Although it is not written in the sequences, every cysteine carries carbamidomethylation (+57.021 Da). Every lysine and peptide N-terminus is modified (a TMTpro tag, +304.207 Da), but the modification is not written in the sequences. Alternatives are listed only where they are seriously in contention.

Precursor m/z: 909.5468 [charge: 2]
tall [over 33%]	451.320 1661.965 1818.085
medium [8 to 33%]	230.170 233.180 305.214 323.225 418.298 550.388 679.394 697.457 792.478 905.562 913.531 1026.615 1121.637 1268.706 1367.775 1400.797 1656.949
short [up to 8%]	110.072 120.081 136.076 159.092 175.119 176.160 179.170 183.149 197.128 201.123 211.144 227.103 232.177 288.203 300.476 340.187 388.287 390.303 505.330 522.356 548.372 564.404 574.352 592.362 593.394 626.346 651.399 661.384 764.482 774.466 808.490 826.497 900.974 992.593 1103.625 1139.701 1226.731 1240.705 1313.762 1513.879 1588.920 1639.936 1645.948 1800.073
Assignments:
prec+: 1818.085
y1+: 451.320
b1+: 418.298
b6+: 905.562
tag ion: 305.214
b5+: 792.478
y5+: 913.531
b9+: 1268.706
b8+: 1121.637
y3+: 697.457
y10+: 1400.797
b4+: 679.394
y2+: 550.388
b10+: 1367.775
y6+: 1026.615
a1+: 390.303
Imm-F: 120.081
b7+: 992.593
b2+: 505.330
y4+: 826.497
b8-H2O+: 1103.625
y9+: 1313.762
y8+: 1226.731
b3+: 592.362
b5-H2O+: 774.466
a5+: 764.482
y7+: 1139.701
a9+: 1240.705
int(SL): 201.123
a4+: 651.399
b4-H2O+: 661.384
y4-H2O+: 808.490
b3-H2O+: 574.352
Candidates: {"ISSSLLSEFVK": 0.99}
Formula: C71[13C]14H142N14[15N]4O24; Error: -0.3 ppm; Intensity explained: 67%; Cleavages seen: 10 of 10; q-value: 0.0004; From protein: Cytochrome b5 reductase 4 (LOC103064427, A0A9F5ILR7); Position in protein: 486-496; Protein's organism: Python bivittatus; Precursor neutral mass: 1817.079 Da

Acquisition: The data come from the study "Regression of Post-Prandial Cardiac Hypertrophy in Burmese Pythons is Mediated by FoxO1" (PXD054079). The biological source of the sample is Python bivittatus. The sample: material: heart ventricle tissue; mixed: pooled feeding timepoints (TMT multiplex). Cleaved with trypsin. The mass spectrometer used for acquisition was Q Exactive HF-X. Peaks come from MaxQuant's processed lists, in which most multiply charged fragments are given as 1+.